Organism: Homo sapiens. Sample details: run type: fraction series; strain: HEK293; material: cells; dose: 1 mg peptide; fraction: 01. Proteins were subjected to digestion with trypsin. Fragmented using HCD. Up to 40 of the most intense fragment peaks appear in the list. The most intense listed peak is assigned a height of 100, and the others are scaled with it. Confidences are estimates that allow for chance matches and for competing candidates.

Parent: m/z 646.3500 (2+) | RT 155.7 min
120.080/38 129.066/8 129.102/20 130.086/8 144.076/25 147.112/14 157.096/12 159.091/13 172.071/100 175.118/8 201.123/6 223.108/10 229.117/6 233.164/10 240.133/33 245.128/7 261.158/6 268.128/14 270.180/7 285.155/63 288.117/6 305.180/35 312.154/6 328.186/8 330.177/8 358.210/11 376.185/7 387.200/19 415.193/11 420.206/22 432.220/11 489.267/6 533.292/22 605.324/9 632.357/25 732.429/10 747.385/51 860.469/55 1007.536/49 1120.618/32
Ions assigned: 147.112 y1 | 305.180 y3 | 420.206 y4 | 533.292 y5 | 632.357 y6 | 747.385 y7 | 860.469 y8 | 1007.536 y9 | 1120.618 y10 | 172.071 b1 | 285.155 b2 | 432.220 b3 | 129.102 y1-H2O | 130.086 y1-NH3 | 268.128 b2-NH3 | 415.193 b3-NH3 | 144.076 a1 | 201.123 internal LD-CO | 229.117 internal LD | 233.164 internal LF-CO | 261.158 internal LF | 328.186 internal LDV | 376.185 internal FLD | 489.267 internal LFLD | 120.080 F immonium
Peptide: (carb)-QLFLDVLDGTK (confidence 0.90)
Mods: carbamylation on the N-terminus
Formula: C58H94N14O19
Precursor error: +2.7 ppm
Share of listed intensity explained: 80%
Bonds covered: 9 of 10
From protein: Nucleoporin NUP188 (NUP188, Q5SRE5)
Protein positions: 1131-1141
Organism: Homo sapiens
Precursor neutral mass: 1290.685 Da
Residues the ladder does not order: G9-T10